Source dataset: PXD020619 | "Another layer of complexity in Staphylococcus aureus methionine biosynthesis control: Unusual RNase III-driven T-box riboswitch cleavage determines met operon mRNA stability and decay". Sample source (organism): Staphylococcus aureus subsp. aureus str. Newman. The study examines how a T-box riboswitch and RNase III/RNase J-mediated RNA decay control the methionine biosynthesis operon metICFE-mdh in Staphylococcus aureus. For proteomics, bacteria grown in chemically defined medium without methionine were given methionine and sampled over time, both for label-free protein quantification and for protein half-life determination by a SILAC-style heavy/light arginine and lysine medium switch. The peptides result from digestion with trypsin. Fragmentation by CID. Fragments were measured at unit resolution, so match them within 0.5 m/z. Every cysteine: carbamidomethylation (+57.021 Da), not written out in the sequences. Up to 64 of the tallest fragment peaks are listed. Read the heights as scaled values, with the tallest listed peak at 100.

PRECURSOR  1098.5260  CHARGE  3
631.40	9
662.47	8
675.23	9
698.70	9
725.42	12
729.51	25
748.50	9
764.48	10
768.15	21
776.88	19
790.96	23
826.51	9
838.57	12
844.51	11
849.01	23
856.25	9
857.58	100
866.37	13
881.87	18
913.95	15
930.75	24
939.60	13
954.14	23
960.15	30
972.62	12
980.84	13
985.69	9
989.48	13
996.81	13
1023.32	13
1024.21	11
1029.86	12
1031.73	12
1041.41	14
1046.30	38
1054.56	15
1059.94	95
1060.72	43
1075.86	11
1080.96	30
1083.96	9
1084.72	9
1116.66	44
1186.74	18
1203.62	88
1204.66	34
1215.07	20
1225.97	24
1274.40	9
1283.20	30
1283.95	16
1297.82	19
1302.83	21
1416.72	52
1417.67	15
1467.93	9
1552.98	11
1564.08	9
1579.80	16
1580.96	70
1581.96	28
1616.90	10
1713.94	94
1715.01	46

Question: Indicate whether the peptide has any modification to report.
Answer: Yes. Mods: a heavy SILAC label on K6, a heavy SILAC label on R7 and a heavy SILAC label on R31.

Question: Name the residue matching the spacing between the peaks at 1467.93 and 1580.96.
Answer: A difference of 113.03 is observed; it matches leucine or isoleucine (L/I), residue mass 113.08.

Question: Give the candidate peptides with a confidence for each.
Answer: DGEDFK(+8.01)R(+10.01)PSSVSGSIPSINVSGSQDNNTTNR(+10.01) [99%]

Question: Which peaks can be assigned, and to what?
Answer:
857.58,y16²⁺
1713.94,y16
1203.62,y11
1580.96,b15
1416.72,y13
1715.01,y16 13C
1116.66,y10
1046.30,b20²⁺
1204.66,y11 13C
960.15,y27³⁺
1283.20,b25²⁺
1581.96,b15 13C
729.51,y6
930.75,b18-H2O²⁺
1225.97,b24²⁺
790.96,b15²⁺
1302.83,y12
1215.07,y24²⁺
1297.82,y25²⁺
1417.67,y13 13C
913.95,y17²⁺
939.60,b18²⁺
996.81,b19²⁺
972.62,y8
838.57,a7
1029.86,y20²⁺
844.51,y7
1616.90,y15
826.51,y7-H2O
1274.40,b25-H2O²⁺
1467.93,b14
662.47,b12²⁺

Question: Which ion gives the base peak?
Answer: Peak at m/z 857.58, assigned y16²⁺: the last 16 residues (PSINVSGSQDNNTTNR), charge 2+.

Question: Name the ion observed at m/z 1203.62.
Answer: The m/z 1203.62 peak is y11, meaning the last 11 residues (SGSQDNNTTNR), charge 1+.